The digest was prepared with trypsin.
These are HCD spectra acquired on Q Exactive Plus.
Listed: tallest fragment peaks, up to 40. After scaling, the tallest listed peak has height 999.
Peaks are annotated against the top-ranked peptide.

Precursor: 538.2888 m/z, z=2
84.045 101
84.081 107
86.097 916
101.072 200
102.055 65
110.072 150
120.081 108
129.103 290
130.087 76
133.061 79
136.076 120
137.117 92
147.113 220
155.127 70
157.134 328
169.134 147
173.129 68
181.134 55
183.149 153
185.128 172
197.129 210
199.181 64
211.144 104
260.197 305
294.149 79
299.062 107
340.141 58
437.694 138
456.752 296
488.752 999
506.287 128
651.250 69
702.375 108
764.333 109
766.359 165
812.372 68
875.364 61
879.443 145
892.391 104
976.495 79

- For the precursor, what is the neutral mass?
  1074.563 Da, which is the difference m/z − 1.00728 multiplied by 2.

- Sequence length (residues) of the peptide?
  Peptide length = 9 residues.

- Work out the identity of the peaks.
  y1 = 147.11; y2 = 294.15; y6 = 766.36; y7 = 879.44; y8 = 976.50; y8^2 = 488.75; b2 = 197.13; y1-H2O = 129.10; y1-NH3 = 130.09; y8-CH4SO^2 = 456.75; a2 = 169.13; precursor-CH4SO^2 = 506.29; int PL-CO = 183.15; int PL = 211.14; immonium K-NH3 = 84.08; immonium L/I = 86.10

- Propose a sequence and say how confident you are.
  VPLNNMLM(+15.99)K
Probability correct: 90%
Other contenders: VPLNNM(+15.99)LMK [5%]

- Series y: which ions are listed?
  y1, y2, y6, y7 and y8.

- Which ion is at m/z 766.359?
  The ion y6 accounts for m/z 766.359: the last 6 residues (NNMLMK), charge 1+.

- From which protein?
  Acyl-coenzyme A oxidase 1 (Acox1, Q7KML2), residues 260 to 268.

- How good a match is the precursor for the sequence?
  The m/z should be 538.2856 in theory, so the error is +6.0 ppm.